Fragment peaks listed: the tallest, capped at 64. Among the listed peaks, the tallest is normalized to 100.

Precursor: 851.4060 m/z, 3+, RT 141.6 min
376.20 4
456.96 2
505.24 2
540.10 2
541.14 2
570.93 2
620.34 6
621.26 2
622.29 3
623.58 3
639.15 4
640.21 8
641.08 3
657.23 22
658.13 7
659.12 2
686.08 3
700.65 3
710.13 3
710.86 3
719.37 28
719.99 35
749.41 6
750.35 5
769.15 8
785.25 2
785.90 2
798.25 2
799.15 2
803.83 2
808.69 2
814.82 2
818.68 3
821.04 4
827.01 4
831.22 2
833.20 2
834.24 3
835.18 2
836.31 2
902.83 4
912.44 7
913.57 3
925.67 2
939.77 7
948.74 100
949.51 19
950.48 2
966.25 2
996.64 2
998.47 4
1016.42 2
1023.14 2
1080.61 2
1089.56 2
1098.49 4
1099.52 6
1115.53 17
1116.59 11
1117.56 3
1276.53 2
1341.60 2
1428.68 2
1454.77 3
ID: EGNQEVPFDVPELWYEDEK(+229.16) (0.99)
PTMs: a TMT 6/10/11-plex tag on K19
Molecular formula: C113[13C]4H167N24[15N]O39
Monoisotopic mass: 2551.1958 Da
Error: +0.2 ppm
Share of listed intensity explained: 60%
From protein: Leucine-rich PPR motif-containing protein, mitochondrial (LRPPRC, P42704)
Position in protein: 1002-1020
Taxon: Homo sapiens
Precursor neutral mass: 2551.196 Da
Stretches of unproven order: E1-V6, P7-D9, P11-E12
Peak assignments: {"376.20": "y1", "505.24": "y2", "620.34": "y3", "621.26": "y3 isotope", "640.21": "b6-NH3", "641.08": "b6-NH3 isotope", "657.23": "b6", "658.13": "b6 isotope", "719.37": "y9^2", "749.41": "y4", "769.15": "y10^2", "821.04": "b14^2", "912.44": "y5", "913.57": "y5 isotope", "948.74": "y13^2", "1016.42": "b9", "1098.49": "y6", "1115.53": "b10", "1116.59": "b10 isotope", "1341.60": "b12", "1454.77": "b13"}

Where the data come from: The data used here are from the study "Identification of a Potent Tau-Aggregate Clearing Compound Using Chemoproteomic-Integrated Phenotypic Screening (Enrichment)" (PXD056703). Sample organism: Homo sapiens. Conditions of this sample: strain: SH-SY5Y; material: cell lysate; extract: streptavidin enrichment of probe-labelled proteins. Digestion protease: trypsin. Spectra were acquired by CID fragmentation; the instrument was Orbitrap Fusion Lumos. The fragment scans are low resolution (about ±0.5 m/z).